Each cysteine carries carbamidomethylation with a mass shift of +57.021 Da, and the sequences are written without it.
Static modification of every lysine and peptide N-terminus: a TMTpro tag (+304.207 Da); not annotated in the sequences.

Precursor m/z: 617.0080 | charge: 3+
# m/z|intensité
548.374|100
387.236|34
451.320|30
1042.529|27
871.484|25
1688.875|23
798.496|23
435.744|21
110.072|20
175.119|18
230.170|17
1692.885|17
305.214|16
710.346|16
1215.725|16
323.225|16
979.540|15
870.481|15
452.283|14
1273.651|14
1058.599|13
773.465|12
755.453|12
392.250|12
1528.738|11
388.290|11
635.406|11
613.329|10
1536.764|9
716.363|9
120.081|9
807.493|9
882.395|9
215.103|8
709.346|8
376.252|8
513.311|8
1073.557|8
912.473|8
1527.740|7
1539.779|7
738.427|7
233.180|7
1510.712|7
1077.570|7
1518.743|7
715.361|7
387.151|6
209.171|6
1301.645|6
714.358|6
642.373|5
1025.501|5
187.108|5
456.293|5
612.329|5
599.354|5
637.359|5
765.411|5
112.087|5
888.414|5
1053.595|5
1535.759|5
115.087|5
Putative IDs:
#1 FFRN(deam)GDTASPK [secure]
Chemical formula: C71[13C]14H131N17[15N]4O24; Theoretical neutral mass: 1848.0027 Da; Intensity explained: 40%; Neutral mass: 1848.002 Da
Fragment matches: 112.087: Imm-R-NH3, 120.081: Imm-F, 305.214: cleaved tag, 435.744: b4(2+), 451.320: y1, 452.283: b1, 548.374: y2, 599.354: b2, 635.406: y3, 738.427: b3-NH3, 755.453: b3, 807.493: y5, 870.481: b4, 979.540: y7, 1025.501: b6-NH3, 1042.529: b6, 1273.651: a9, 1301.645: b9

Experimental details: Sample origin: Homo sapiens. The digesting enzyme was trypsin. Source instrument: Q Exactive HF-X. Where isotope peaks gave a fragment's charge, it was converted to its singly charged m/z.